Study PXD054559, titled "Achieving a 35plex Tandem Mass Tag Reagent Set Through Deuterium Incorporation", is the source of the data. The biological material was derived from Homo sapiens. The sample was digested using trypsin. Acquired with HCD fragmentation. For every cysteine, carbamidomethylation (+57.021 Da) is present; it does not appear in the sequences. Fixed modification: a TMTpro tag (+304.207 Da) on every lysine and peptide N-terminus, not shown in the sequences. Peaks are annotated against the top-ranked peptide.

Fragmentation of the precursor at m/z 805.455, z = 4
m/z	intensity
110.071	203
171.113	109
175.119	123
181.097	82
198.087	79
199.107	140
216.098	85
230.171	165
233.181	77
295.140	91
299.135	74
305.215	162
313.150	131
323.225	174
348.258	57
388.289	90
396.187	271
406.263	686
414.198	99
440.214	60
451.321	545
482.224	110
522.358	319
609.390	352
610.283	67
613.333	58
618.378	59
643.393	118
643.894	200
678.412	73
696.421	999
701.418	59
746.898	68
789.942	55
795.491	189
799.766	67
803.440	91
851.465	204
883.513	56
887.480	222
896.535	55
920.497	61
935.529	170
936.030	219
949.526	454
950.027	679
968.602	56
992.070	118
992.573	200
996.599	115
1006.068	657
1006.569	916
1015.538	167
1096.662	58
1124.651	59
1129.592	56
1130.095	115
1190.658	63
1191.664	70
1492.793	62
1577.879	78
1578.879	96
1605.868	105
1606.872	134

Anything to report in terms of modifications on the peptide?
No, none.

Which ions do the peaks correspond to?
171.11 internal-PT-CO, 181.10 internal-PT-H2O, 198.09 internal-TN-H2O, 199.11 internal-PT, 216.10 internal-TN, 295.14 internal-PTN-H2O, 305.22 cleaved tag, 313.15 internal-PTN, 406.26 b1, 414.20 internal-PTNT, 451.32 y1, 482.22 internal-PPTAD, 522.36 y2, 609.39 y3, 610.28 internal-PPTADQ, 678.41 y4-H2O, 696.42 y4, 701.42 b4, 795.49 y5, 851.47 b14++, 887.48 b6, 896.54 y6, 949.53 b16++, 950.03 b16++ M+1, 992.57 y7-H2O, 1006.07 b17++, 1006.57 b17++ M+1, 1015.54 b7, 1191.66 y9-NH3

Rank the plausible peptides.
TPPTADQPPPRPAAPVLPTNTVSSAK 99%

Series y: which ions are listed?
y1, y2, y3, y4, y5 and y6.

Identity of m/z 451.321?
m/z 451.321: y1, the last residue (K), charge 1+.

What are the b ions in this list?
b1, b4, b6, b7, b14, b16 and b17.

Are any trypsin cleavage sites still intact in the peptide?
None present.